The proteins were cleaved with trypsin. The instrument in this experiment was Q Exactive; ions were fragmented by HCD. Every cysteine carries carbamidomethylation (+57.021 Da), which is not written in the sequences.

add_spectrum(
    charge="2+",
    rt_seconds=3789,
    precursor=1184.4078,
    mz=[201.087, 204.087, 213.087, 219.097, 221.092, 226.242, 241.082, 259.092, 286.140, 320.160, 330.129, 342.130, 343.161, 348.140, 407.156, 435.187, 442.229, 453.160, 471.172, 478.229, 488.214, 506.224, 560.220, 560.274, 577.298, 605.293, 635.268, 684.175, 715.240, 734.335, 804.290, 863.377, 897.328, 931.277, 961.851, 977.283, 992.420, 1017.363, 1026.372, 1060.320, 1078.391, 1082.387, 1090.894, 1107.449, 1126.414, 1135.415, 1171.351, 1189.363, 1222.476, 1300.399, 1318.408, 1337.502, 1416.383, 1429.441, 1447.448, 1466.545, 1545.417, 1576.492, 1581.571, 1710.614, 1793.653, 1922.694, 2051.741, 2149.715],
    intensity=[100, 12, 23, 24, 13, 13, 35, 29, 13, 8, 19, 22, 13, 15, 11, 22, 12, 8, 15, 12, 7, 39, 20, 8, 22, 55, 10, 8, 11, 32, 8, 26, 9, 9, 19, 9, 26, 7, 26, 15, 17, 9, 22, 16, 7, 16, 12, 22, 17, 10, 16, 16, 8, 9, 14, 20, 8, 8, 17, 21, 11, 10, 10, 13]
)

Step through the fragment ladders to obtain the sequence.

At charge 2+, a precursor m/z of 1184.4078 gives a neutral mass of 2366.801 Da.

Start at 1.007 (a proton) and follow the b series from the N-terminus:
b2 221.092: +220.085 = perhaps G + Y (order unknown)
b3 320.160: +99.068 = V
b4 435.187: +115.027 = D
b5 506.224: +71.037 = A
b6 605.293: +99.069 = V
b7 734.335: +129.042 = E
b8 863.377: +129.042 = E
b9 992.420: +129.043 = E
b10 1107.449: +115.029 = D
b11 1222.476: +115.027 = D
b12 1337.502: +115.026 = D
b13 1466.545: +129.043 = E
b14 1581.571: +115.026 = D
b15 1710.614: +129.043 = E
b? 2149.715: +439.101 = residues left unassigned
Gap from the last b ion to MH+ - H2O: 200.08 = perhaps A + E (order unknown)

That gives <gap 220.085>VDAVEEEDDDEDE<gap 439.101><gap 200.08>; these steps do not settle the rest.

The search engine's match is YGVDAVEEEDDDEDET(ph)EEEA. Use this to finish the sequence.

220.085 = YG (calculated 220.085)
439.101 = T(ph)EE (calculated 439.099)
200.08 = EA (calculated 200.080)
Peptide mass: 2366.796 Da (calculated).

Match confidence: 99%
Fragment ions: y(2)-H2O = 201.087; y(2) = 219.097; b(2) = 221.092; EE-H2O internal = 241.082; EE internal = 259.092; VDA internal = 286.140; b(3) = 320.160; y(3)-H2O = 330.129; GVDA internal = 343.161; y(3) = 348.140; b(4) = 435.187; a(5) = 478.229; b(5)-H2O = 488.214; b(5) = 506.224; y(5)-H3PO4 = 560.220; a(6) = 577.298; b(6) = 605.293; b(7) = 734.335; y(7)-H3PO4 = 804.290; b(8) = 863.377; b(9) = 992.420; b(10) = 1107.449; p-H3PO4++ = 1135.415; b(11) = 1222.476; b(12) = 1337.502; b(13) = 1466.545; b(14) = 1581.571; b(15) = 1710.614; b(16)-H3PO4 = 1793.653; b(17)-H3PO4 = 1922.694; b(18)-H3PO4 = 2051.741; b(18) = 2149.715